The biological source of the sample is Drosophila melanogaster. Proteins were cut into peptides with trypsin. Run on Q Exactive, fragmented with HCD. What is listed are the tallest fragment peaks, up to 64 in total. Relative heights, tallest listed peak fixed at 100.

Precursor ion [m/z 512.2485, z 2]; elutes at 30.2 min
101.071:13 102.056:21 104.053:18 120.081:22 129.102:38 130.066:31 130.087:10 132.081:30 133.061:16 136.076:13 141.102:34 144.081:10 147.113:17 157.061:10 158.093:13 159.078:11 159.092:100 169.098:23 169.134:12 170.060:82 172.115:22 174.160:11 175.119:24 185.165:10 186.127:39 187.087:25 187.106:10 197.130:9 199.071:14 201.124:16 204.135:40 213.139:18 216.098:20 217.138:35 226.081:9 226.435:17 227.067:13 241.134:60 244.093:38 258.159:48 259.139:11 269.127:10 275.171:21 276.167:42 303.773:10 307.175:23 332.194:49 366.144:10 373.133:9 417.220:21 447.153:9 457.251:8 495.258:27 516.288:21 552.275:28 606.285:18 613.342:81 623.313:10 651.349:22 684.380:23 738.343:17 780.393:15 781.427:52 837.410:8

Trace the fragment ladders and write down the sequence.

For the precursor at m/z 512.2485 in charge state 2+, the neutral mass is 1022.482 Da.

y fragments, read from the C-terminus, starting with one water and one proton (19.018):
y1 147.113: +128.095 = K
y2 204.135: +57.022 = G
y3 275.171: +71.036 = A
y4 332.194: +57.023 = G
y5 495.258: +163.064 = Y
y6 623.313: +128.055 = Q
y7 738.343: +115.030 = D
y8 837.410: +99.067 = V
Last y -> MH+ (whole peptide): 186.08 = W

Result: WVDQYGAGK, 1022.482 Da (calculated).

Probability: 99%
Marked peaks: 101.071 = imm(Q) | 129.102 = y1-H2O | 130.087 = y1-NH3 | 136.076 = imm(Y) | 147.113 = y1 | 159.092 = imm(W) | 187.106 = y2-NH3 | 204.135 = y2 | 258.159 = a2 | 275.171 = y3 | 332.194 = y4 | 495.258 = y5 | 606.285 = y6-NH3 | 623.313 = y6 | 738.343 = y7 | 837.410 = y8